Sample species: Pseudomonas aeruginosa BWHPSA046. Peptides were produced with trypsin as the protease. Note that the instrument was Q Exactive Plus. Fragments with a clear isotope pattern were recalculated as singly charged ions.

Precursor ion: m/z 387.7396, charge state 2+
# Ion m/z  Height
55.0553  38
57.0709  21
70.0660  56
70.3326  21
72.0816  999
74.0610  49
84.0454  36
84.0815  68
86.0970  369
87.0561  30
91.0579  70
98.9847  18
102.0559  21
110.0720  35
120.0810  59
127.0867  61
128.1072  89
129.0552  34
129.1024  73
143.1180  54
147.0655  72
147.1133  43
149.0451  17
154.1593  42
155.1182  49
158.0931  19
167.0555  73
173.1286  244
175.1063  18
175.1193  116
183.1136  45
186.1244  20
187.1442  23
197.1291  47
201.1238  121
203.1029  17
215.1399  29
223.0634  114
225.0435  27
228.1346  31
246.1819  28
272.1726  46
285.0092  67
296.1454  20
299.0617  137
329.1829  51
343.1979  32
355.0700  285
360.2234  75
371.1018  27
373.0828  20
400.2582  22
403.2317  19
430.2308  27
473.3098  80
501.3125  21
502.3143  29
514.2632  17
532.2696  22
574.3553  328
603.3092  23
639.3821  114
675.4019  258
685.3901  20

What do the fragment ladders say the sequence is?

The precursor has m/z 387.7396 and charge 2+, which gives a neutral mass of 773.465 Da.

y series | from C-terminus | start H2O + H+ (19.018):
y1 147.1133: +128.0955 = K
y2 246.1819: +99.0686 = V
y3 360.2234: +114.0415 = N
y4 473.3098: +113.0864 = L/I
y5 574.3553: +101.0455 = T
y6 675.4019: +101.0466 = T
Subtract the last y ion from the whole peptide (MH+): 99.07 = V

The assignment is VTTLNVK, and calculation gives its mass as 773.465 Da. The steps do not tell L from I, so the letters chosen there are not shown by the ladders.

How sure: 0.99
Interpreted peaks: 72.0816: imm V | 86.0970: imm L/I | 574.3553: y5 | 675.4019: y6 | 173.1286: a2 | 201.1238: b2 | 473.3098: y4 | 360.2234: y3 | 129.1024: y1-H2O | 84.0815: imm K-NH3 | 329.1829: TLN internal | 74.0610: imm T | 197.1291: TL-H2O internal | 183.1136: b2-H2O | 147.1133: y1 | 343.1979: y3-NH3 | 228.1346: LN internal | 87.0561: imm N | 215.1399: TL internal | 246.1819: y2 | 430.2308: TTLN internal | 187.1442: TL-CO internal | 175.1063: TT-CO internal | 203.1029: TT internal